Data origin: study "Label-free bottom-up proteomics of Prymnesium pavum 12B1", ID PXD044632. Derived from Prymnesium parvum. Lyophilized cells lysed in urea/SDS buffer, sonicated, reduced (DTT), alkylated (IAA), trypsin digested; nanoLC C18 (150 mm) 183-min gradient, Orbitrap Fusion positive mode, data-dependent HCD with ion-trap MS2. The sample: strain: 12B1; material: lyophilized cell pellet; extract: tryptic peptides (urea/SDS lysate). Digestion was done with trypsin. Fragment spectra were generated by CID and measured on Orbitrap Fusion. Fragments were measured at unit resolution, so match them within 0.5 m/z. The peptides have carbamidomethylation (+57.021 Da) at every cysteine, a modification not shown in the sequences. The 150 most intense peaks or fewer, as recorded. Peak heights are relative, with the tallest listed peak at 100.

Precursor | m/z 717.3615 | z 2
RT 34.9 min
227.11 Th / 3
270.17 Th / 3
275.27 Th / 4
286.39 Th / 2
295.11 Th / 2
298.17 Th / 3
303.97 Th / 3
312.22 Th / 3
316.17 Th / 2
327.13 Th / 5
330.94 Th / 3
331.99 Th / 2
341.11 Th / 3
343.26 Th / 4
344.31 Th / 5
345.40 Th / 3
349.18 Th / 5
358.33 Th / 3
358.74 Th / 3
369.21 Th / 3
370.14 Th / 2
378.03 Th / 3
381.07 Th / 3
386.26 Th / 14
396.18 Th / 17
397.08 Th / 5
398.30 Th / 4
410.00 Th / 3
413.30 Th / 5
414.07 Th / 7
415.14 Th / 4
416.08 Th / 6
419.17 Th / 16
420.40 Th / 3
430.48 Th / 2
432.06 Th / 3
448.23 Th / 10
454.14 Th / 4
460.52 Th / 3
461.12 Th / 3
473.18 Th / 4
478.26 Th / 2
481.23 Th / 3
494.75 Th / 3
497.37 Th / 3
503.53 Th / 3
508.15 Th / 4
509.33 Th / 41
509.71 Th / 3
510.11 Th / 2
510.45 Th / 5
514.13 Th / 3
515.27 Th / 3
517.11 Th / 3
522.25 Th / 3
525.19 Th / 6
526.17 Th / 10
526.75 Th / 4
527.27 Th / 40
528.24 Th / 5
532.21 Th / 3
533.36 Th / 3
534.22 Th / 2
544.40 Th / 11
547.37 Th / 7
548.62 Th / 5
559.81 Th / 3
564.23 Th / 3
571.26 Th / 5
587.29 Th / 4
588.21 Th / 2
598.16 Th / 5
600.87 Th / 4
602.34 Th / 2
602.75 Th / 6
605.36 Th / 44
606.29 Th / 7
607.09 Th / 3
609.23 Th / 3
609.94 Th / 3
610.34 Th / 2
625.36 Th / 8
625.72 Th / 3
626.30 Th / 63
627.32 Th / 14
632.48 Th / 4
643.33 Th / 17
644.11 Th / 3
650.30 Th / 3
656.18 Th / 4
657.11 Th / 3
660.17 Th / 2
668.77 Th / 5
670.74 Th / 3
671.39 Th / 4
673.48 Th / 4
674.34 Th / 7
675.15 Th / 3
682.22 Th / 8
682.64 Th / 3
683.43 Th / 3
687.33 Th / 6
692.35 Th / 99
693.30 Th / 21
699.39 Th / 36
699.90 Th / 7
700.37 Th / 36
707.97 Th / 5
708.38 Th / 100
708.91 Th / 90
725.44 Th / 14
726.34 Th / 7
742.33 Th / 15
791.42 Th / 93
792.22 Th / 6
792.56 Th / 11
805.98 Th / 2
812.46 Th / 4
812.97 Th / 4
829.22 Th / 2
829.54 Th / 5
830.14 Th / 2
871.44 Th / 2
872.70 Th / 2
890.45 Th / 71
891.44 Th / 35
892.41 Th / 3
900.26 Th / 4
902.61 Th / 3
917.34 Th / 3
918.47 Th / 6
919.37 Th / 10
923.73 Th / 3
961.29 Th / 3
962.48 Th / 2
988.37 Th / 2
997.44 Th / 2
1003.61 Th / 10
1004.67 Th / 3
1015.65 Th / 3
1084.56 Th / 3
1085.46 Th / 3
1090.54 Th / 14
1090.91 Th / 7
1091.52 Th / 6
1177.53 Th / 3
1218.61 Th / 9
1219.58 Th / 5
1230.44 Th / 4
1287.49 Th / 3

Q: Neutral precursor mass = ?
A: (m/z − 1.00728) × 2 = 1432.708 Da.

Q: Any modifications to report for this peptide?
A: No modification to report.

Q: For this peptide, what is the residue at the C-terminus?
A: K, that is, lysine.

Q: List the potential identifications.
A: QSQSLVVSGESGAGK (prob. 99%)

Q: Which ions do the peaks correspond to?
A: 275.27 -> y3, 316.17 -> a3, 327.13 -> b3-NH3, 396.18 -> y9++, 414.07 -> b4-NH3, 419.17 -> y5, 526.17 -> b5-H2O, 527.27 -> b5-NH3, 528.24 -> b5-NH3 13C, 544.40 -> b5, 587.29 -> y7-H2O, 605.36 -> y7, 606.29 -> y7 13C, 625.36 -> b6-H2O, 626.30 -> b6-NH3, 627.32 -> b6-NH3 13C, 643.33 -> b6, 674.34 -> y8-H2O, 675.15 -> y8-H2O 13C, 692.35 -> y8, 693.30 -> y8 13C, 708.38 -> precursor-H2O++, 725.44 -> b7-NH3, 726.34 -> b7-NH3 13C, 742.33 -> b7, 791.42 -> y9, 812.46 -> b8-NH3, 829.54 -> b8, 890.45 -> y10, 891.44 -> y10 13C, 1003.61 -> y11, 1004.67 -> y11 13C, 1084.56 -> b11-H2O, 1090.54 -> y12, 1218.61 -> y13, 1219.58 -> y13 13C

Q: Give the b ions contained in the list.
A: b5, b6, b7 and b8.